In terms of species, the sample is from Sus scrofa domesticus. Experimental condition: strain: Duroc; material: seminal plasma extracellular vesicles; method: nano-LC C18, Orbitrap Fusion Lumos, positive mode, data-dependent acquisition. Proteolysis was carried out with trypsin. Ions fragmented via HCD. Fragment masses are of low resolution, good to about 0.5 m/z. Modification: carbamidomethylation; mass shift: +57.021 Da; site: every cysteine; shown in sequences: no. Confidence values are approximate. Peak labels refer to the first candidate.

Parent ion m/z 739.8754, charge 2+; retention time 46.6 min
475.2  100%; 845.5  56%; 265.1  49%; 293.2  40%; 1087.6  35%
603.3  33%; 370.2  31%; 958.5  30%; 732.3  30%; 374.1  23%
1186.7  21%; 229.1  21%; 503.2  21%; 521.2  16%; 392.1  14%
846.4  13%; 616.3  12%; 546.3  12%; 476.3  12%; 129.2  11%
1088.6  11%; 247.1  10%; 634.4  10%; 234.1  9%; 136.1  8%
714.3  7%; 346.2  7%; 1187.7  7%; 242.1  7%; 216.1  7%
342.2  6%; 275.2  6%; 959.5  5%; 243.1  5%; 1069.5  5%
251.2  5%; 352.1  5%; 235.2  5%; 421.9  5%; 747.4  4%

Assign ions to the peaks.
  234.1 y2+ +KS
  475.2 y5+ +PGS
  546.3 y6+ +A
  603.3 y7+ +G
  732.3 y8+ +E
  845.5 y9+ +L
  958.5 y10+ +I
  1087.6 y11+ +E
  1186.7 y12+ +V
  293.2 b2+ +EY
  392.1 b3+ +V
  521.2 b4+ +E
  634.4 b5+ +I
  747.4 b6+ +L
  216.1 y2-H2O+
  714.3 y8-H2O+
  1069.5 y11-H2O+
  275.2 b2-H2O+
  374.1 b3-H2O+
  503.2 b4-H2O+
  616.3 b5-H2O+
  265.1 a2+
  136.1 imm Y
  476.3 y5+ M+1
  846.4 y9+ M+1
  959.5 y10+ M+1
  1088.6 y11+ M+1
  1187.7 y12+ M+1

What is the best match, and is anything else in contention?
EYVEILEGAPGSKS (0.99)